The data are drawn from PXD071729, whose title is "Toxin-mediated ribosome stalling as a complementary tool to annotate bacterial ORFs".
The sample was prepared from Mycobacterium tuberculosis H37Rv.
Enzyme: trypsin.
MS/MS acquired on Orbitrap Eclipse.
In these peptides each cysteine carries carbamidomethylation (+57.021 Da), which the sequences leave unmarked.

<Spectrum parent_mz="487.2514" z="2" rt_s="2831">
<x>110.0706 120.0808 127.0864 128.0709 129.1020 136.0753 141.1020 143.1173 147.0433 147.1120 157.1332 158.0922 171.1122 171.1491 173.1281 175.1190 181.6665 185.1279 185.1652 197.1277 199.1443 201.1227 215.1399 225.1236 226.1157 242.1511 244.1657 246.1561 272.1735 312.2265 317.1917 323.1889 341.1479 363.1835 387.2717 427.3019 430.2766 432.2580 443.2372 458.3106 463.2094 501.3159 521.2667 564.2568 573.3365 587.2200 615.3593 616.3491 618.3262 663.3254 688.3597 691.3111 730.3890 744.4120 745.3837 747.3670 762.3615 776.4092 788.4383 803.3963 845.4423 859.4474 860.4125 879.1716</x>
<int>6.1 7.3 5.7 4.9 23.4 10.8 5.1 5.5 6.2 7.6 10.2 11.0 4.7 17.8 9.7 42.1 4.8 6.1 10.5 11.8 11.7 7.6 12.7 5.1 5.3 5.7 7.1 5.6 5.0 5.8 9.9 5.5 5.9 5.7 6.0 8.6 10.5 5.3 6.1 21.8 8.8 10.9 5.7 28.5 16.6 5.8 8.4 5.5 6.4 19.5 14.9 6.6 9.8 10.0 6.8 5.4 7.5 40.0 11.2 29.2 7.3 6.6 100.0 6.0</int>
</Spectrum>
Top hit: IGDDDALVR (confidence 99%)
Mods: none
Formula: C40H68N12O16
Theoretical neutral mass: 972.4876 Da
Mass error: +0.6 ppm
Intensity explained: 35%
Cleavages seen: 7 of 8
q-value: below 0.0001
From protein: Probable alcohol dehydrogenase adh (adh, P9WQC3)
Protein's organism: Mycobacterium tuberculosis
Precursor neutral mass: 972.488 Da
Residues the ladder does not order: L7-V8
Interpreted peaks: 860.4125 (y8), 175.1190 (y1), 803.3963 (y7), 458.3106 (y4), 573.3365 (y5), 688.3597 (y6), 158.0922 (y1-NH3), 387.2717 (y3), 587.2200 (b6), 143.1173 (a2), 171.1122 (b2)
Likely also present: ELDNALAAR/2 at m/z 486.76, with 246.1561 (y2), 317.1917 (y3), 430.2766 (y4), 501.3159 (y5), 615.3593 (y6), 730.3890 (y7)